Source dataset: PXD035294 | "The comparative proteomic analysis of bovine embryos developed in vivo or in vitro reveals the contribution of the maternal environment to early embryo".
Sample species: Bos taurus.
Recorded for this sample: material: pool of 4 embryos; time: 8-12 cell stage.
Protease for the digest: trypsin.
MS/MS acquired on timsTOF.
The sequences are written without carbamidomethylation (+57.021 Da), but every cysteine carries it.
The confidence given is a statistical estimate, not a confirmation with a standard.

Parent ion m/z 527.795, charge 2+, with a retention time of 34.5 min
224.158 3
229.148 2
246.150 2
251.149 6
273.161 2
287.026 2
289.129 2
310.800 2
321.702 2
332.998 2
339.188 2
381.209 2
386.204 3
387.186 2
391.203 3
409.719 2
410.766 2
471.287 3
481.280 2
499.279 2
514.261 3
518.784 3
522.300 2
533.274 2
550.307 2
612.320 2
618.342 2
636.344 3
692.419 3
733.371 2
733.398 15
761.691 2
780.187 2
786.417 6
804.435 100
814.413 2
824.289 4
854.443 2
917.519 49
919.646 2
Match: HLASLNLMR [99%]
Mods: none; Share of listed intensity explained: 74%; Bonds covered: 5 of 8; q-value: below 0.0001; Order taken from the database: S4-L5, L7-R9
Identified fragments: 804.44 is y7 | 917.52 is y8 | 733.40 is y6 | 251.15 is b2 | 636.34 is b6 | 386.20 is int. ASLN | 391.20 is b4-H2O | 518.78 is precursor-H2O(2+) | 522.30 is b5 | 289.13 is y2-NH3